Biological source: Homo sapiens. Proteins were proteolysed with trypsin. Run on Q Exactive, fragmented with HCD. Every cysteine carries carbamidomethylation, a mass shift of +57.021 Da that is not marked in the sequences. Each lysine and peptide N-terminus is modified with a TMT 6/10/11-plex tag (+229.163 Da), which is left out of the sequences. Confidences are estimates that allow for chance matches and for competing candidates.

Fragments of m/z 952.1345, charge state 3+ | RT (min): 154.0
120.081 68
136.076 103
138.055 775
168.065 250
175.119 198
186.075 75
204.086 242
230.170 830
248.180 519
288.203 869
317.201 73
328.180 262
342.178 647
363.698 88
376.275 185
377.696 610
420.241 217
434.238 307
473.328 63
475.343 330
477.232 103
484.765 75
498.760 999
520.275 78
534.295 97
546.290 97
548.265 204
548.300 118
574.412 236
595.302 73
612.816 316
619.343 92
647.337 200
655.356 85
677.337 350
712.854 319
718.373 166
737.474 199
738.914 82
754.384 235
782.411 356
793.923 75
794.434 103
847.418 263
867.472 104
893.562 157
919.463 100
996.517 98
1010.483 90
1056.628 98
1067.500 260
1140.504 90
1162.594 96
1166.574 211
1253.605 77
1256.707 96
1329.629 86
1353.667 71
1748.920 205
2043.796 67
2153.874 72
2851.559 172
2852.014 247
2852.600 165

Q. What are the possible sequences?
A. CVGHALEVEEALLCM(ox)DGAGPPDLR (high, 90%)

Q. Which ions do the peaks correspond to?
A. y1 (175.119), whole tag (230.170), y2 (288.203), b4²⁺ (342.178), b5²⁺ (377.696), b6²⁺ (434.238), b7²⁺ (498.760), b3 (546.290), b9²⁺ (612.816), b10²⁺ (677.337), b11²⁺ (712.854), b5 (754.384), y8 (782.411), b6 (867.472), b7 (996.517), y11-CH4SO (1140.504), b10 (1353.667)

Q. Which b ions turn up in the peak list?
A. b3, b4, b5, b6, b7, b9, b10 and b11.

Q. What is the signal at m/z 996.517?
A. m/z 996.517 corresponds to b7, i.e. the first 7 residues (CVGHALE), charge 1+.

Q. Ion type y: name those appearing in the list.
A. y1, y2 and y8.